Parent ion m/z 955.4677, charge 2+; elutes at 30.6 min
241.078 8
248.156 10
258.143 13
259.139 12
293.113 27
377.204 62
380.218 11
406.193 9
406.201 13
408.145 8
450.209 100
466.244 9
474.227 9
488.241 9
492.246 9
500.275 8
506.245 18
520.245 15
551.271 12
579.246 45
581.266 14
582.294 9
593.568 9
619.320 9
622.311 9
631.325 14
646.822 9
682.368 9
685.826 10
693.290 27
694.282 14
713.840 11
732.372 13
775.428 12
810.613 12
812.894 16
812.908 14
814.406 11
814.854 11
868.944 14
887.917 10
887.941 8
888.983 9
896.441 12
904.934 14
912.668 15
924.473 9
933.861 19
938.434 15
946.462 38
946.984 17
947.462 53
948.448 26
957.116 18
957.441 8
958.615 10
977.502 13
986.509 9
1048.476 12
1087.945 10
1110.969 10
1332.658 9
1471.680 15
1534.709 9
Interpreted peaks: 377.20 y3+, 450.21 b3+, 488.24 y4-H2O+, 506.25 y4+, 579.25 b4+, 693.29 b5+, 775.43 y6+, 868.94 y14++, 946.46 precursor-H2O++, 1048.48 b8+
Candidate sequences: {"[Acetyl]-MIYENLQNSRIEEKT": "99%"}
Modifications: acetylation on the N-terminus
Elemental formula: C81H132N22O29S
Theoretical neutral mass: 1908.9251 Da
Share of listed intensity explained: 33%
Backbone bonds with an ion: 8 of 14
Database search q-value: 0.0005
Protein match: C-type lectin domain family 10 member A (Clec10a, P49300)
Protein's organism: Mus musculus
Measured neutral mass: 1908.921 Da

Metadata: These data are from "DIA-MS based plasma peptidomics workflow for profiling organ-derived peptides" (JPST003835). This sample is of Mus musculus origin. Conditions of this sample: material: plasma; extract: endogenous peptide extract. Enzyme field: none; sample not digested. The peptides were measured on timsTOF HT.